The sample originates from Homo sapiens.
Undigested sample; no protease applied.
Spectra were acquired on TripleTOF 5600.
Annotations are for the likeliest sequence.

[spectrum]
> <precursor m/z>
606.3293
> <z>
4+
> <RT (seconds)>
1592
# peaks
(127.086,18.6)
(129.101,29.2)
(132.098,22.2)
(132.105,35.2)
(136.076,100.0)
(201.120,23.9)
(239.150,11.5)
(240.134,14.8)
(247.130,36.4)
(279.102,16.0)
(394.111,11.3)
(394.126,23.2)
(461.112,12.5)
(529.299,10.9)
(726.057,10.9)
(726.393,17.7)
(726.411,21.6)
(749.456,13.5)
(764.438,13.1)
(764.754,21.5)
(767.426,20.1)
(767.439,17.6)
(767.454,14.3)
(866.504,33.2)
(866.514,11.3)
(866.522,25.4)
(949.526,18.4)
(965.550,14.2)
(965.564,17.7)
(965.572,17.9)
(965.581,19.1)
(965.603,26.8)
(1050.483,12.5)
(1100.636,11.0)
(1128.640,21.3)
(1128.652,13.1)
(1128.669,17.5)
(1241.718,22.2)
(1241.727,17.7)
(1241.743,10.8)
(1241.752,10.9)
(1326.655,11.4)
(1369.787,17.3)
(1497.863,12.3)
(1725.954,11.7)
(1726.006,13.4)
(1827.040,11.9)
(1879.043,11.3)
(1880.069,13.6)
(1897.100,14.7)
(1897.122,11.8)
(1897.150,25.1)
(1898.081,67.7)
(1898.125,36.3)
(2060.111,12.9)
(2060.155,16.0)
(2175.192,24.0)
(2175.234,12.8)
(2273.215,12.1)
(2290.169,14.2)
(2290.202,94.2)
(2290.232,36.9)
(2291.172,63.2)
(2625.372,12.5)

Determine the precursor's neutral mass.
M = (m/z − 1.00728) × 4 = 2421.288 Da.

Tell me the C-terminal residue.
L/I, that is, leucine or isoleucine.

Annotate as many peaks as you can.
127.086 -> a2, 132.105 -> y1, 136.076 -> immonium Y, 247.130 -> y2, 394.126 -> internal-YDD, 726.057 -> b19^3+, 726.393 -> b19^3+ iso1, 749.456 -> b13^2+, 767.439 -> b7, 866.514 -> b8, 949.526 -> b17^2+, 965.581 -> b9, 1100.636 -> a10, 1128.640 -> b10, 1241.727 -> b11, 1369.787 -> b12, 1497.863 -> b13, 1726.006 -> b15, 1827.040 -> b16, 1880.069 -> b17-H2O, 1898.081 -> b17, 2273.215 -> b20-H2O, 2291.172 -> b20

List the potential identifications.
GPQEKKVVVYLQKLDTAYDDL, 0.99

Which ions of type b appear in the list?
b7, b8, b9, b10, b11, b12, b13, b15, b16, b17, b19 and b20.

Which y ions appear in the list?
y1 and y2.